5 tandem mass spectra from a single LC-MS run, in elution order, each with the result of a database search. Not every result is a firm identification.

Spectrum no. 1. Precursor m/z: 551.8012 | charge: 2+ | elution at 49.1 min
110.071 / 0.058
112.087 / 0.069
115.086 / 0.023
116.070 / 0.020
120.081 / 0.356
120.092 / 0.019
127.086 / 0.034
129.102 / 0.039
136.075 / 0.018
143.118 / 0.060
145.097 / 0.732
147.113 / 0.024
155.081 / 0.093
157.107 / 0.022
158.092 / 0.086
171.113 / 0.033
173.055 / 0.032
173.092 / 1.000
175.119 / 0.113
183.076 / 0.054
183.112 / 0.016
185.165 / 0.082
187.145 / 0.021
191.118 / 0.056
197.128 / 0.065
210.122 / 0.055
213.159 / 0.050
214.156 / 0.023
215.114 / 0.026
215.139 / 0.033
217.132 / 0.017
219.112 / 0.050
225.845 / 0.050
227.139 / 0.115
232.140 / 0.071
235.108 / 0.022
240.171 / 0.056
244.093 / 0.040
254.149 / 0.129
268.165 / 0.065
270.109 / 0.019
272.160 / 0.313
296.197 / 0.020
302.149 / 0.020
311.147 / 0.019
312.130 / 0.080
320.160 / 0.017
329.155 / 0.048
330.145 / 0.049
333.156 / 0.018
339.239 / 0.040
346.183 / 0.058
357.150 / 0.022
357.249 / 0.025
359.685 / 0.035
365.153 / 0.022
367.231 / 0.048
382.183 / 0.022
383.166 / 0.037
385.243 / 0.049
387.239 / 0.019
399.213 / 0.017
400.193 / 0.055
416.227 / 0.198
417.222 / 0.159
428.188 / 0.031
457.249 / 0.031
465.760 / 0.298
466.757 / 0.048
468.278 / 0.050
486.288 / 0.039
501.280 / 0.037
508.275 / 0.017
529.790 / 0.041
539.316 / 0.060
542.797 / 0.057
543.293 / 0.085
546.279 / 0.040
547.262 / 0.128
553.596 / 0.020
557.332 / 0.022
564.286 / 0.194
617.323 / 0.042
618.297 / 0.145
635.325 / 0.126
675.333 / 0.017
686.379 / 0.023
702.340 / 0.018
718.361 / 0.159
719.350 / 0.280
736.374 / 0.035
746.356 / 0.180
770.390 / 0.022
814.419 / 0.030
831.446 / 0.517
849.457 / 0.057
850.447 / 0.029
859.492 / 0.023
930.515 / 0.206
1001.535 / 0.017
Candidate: unassigned
Observed mass: 1101.588 Da

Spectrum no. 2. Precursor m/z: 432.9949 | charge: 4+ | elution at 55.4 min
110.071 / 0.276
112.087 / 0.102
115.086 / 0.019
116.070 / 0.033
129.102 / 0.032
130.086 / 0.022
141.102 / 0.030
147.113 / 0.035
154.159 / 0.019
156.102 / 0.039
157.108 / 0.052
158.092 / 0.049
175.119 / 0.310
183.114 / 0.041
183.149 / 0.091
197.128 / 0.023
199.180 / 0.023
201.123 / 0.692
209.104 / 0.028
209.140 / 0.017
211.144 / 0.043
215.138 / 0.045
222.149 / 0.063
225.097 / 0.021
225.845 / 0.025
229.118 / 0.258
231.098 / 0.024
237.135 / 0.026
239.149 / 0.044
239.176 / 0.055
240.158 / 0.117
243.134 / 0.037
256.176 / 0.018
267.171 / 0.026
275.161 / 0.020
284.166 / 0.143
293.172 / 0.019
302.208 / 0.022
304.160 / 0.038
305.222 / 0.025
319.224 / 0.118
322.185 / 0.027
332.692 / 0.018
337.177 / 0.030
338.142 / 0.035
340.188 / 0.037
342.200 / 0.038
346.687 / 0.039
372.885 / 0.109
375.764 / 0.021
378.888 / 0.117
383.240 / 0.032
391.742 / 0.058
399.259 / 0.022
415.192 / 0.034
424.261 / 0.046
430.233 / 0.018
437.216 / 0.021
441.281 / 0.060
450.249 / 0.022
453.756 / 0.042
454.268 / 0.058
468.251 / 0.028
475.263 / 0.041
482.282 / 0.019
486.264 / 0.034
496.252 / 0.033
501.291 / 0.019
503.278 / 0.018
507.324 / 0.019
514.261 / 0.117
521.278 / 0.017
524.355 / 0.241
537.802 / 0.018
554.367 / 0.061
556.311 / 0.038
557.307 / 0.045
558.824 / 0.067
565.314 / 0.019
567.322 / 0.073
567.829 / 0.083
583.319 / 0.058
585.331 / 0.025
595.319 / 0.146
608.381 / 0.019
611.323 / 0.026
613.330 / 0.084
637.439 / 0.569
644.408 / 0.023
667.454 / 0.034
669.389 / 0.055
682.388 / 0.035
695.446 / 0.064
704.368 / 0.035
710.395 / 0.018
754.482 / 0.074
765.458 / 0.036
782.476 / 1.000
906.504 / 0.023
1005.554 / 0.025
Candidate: no reliable match
Observed mass: 1727.950 Da

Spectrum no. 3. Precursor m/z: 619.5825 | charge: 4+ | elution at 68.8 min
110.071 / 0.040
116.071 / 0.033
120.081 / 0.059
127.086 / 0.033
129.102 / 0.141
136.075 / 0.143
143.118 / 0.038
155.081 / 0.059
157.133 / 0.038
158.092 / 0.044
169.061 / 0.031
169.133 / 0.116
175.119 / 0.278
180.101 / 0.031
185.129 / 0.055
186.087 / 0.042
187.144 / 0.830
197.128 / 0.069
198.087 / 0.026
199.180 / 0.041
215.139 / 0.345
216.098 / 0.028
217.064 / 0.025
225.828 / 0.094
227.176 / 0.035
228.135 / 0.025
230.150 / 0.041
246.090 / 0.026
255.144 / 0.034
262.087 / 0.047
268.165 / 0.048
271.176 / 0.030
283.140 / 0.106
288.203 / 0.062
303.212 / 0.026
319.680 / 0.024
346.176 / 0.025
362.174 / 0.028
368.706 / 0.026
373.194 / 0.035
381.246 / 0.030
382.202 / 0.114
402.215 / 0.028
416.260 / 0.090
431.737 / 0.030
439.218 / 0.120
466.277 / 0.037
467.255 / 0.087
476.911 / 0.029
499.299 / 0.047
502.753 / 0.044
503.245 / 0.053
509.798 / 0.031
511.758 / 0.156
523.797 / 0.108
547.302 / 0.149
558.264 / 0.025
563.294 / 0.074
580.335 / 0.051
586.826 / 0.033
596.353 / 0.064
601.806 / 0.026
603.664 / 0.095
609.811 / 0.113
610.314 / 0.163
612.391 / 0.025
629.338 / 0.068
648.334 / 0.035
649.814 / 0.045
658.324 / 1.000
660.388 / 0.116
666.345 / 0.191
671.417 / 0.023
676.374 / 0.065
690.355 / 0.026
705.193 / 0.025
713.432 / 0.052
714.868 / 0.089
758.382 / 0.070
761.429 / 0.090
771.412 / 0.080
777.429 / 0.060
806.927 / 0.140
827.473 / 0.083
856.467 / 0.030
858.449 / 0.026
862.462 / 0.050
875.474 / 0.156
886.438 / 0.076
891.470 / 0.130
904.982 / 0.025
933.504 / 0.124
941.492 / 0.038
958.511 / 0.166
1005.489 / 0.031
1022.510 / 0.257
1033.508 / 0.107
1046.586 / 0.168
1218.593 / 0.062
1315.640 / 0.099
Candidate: TKVSSYPVALIPGQFQEYYKR with an M+1 precursor
Reliability: 99%
Also possible: -
Explained intensity: 50%
Observed mass: 2474.301 Da (M+1 peak)
Matched peaks:
m/z 658.324: y10^2
m/z 175.119: y1
m/z 666.345: b6
m/z 1046.586: b10
m/z 136.075: Imm-Y
m/z 806.927: y13^2
m/z 933.504: b9
m/z 439.218: y10^3
m/z 169.133: PV-CO internal
m/z 382.202: b7^2
m/z 523.797: b10^2
m/z 1033.508: y7
m/z 283.140: PGQ internal
m/z 1315.640: y10
m/z 603.664: y15^3
m/z 714.868: y11^2
m/z 467.255: b9^2
m/z 771.412: y12^2
m/z 886.438: y6
m/z 758.382: y5
m/z 197.128: PV internal
m/z 629.338: y4
m/z 1218.593: y9
m/z 155.081: PG internal
m/z 120.081: Imm-F
m/z 185.129: AL internal
m/z 580.335: b11^2
m/z 862.462: b8
m/z 268.165: PVA internal
m/z 649.814: y10-NH3^2
m/z 158.092: y1-NH3
m/z 186.087: GQ internal
m/z 199.180: LI-CO internal
m/z 230.150: b2
m/z 157.133: AL-CO internal
m/z 466.277: y3
m/z 648.334: b6-H2O
m/z 227.176: LI internal
m/z 373.194: b7-H2O^2
m/z 127.086: PG-CO internal
m/z 431.737: b8^2
m/z 381.246: PVAL internal
m/z 856.467: y14^2
m/z 476.911: y11^3
m/z 303.212: y2
m/z 558.264: PGQFQ internal
m/z 904.982: y15^2

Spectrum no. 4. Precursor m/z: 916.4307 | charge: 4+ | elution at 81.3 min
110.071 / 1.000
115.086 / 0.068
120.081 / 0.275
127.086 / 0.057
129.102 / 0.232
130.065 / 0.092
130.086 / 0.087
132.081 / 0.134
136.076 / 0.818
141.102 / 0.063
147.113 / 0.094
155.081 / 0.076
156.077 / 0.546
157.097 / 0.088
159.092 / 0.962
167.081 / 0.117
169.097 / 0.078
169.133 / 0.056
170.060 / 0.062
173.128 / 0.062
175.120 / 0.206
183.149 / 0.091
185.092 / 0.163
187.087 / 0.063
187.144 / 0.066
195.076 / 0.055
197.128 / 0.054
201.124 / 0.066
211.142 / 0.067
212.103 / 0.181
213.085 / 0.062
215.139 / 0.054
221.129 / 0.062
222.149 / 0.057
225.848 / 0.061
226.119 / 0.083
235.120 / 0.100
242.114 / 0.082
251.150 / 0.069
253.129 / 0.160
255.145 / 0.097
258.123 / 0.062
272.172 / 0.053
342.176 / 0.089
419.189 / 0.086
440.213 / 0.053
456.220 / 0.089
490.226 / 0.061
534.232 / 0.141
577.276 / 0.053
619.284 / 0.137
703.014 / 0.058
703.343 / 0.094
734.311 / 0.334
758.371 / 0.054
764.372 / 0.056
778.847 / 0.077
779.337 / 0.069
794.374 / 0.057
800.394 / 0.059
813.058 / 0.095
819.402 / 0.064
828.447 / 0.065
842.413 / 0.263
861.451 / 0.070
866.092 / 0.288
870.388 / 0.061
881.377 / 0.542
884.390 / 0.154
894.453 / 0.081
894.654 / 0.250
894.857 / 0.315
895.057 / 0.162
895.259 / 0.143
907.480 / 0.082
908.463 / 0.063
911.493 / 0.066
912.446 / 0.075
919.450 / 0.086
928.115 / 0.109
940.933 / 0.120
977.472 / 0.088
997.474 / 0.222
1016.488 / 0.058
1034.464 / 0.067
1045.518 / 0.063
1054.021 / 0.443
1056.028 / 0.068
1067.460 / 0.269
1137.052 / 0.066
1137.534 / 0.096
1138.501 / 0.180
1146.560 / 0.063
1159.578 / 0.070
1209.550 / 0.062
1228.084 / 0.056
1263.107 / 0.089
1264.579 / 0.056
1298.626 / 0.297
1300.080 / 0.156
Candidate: NPDLHEDNVTEQTHHIIIPSYAAWFDYNSVH
Reliability: 99%
Also possible: -
Explained intensity: 66%
Observed mass: 3661.694 Da
Matched peaks:
m/z 110.071: Imm-H
m/z 159.092: Imm-W
m/z 136.076: Imm-Y
m/z 156.077: y1
m/z 881.377: y7
m/z 1054.021: b18^2
m/z 734.311: y6
m/z 1298.626: b23^2
m/z 866.092: b23^3
m/z 120.081: Imm-F
m/z 1067.460: y8
m/z 842.413: b22^3
m/z 997.474: b17^2
m/z 212.103: b2
m/z 1138.501: y9
m/z 185.092: PS internal
m/z 884.390: b15^2
m/z 534.232: y8^2
m/z 619.284: y5
m/z 940.933: b16^2
m/z 167.081: PS-H2O internal
m/z 928.115: b24^3
m/z 255.145: y2
m/z 1137.534: b20-NH3^2
m/z 703.343: b18^3 13C
m/z 183.149: IP-CO internal
m/z 456.220: y4
m/z 1263.107: b22^2
m/z 342.176: y3
m/z 157.097: PS-CO internal
m/z 778.847: y13^2
m/z 251.150: LH internal
m/z 211.142: IP internal
m/z 1034.464: b9
m/z 1137.052: b20-H2O^2
m/z 201.124: VT internal
m/z 1045.518: b18-NH3^2
m/z 173.128: VT-CO internal
m/z 213.085: PD internal
m/z 258.123: AW internal
m/z 1209.550: y10
m/z 800.394: y20^3
m/z 703.014: b18^3
m/z 764.372: b20^3
m/z 195.076: b2-NH3
m/z 577.276: b5
m/z 440.213: b4

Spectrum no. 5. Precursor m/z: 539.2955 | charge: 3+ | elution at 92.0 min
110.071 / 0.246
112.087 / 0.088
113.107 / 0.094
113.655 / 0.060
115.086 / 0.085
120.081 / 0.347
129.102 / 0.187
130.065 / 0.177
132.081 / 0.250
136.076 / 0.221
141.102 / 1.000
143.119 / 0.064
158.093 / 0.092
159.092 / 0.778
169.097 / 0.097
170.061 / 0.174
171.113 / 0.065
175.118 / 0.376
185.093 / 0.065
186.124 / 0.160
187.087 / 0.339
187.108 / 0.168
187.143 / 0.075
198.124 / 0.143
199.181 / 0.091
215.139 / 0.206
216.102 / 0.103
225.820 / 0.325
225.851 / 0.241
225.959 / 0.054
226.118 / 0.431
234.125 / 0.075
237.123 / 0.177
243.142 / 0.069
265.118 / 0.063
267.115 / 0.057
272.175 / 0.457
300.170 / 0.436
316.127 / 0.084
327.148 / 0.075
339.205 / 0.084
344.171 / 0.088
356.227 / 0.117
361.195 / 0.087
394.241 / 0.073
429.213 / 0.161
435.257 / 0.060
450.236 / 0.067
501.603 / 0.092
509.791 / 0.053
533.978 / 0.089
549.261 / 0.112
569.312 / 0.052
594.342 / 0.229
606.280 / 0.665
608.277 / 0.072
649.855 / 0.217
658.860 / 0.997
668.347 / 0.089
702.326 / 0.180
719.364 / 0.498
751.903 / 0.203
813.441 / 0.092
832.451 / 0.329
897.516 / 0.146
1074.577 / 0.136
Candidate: LWEIGK(cam)IIGGMWR
Reliability: 75%
Also possible: -
Observed mass: 1614.865 Da
Matched peaks:
m/z 658.860: y11^2
m/z 159.092: Imm-W
m/z 606.280: y5
m/z 719.364: y6
m/z 272.175: a2
m/z 300.170: b2
m/z 175.118: y1
m/z 832.451: y7
m/z 594.342: y10^2
m/z 649.855: y11-H2O^2
m/z 751.903: y12^2
m/z 429.213: b3
m/z 897.516: b7
m/z 1074.577: y9
m/z 356.227: IGK(cam) internal
m/z 549.261: y4
m/z 158.093: y1-NH3
m/z 501.603: y12^3
m/z 112.087: Imm-R-NH3
m/z 344.171: y2-NH3
m/z 361.195: y2
m/z 316.127: WE internal
m/z 171.113: IG internal
m/z 143.119: IG-CO internal

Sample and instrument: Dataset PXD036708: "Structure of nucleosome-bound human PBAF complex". Organism: Homo sapiens. Sample conditions: strain: Expi293F; material: purified recombinant PBAF complex bound to acetylated nucleosome; treatment: DSS cross-linking with ADP-BeF3. Cleavage enzyme: trypsin. Peptides were fragmented with HCD and the spectra were recorded on Q Exactive.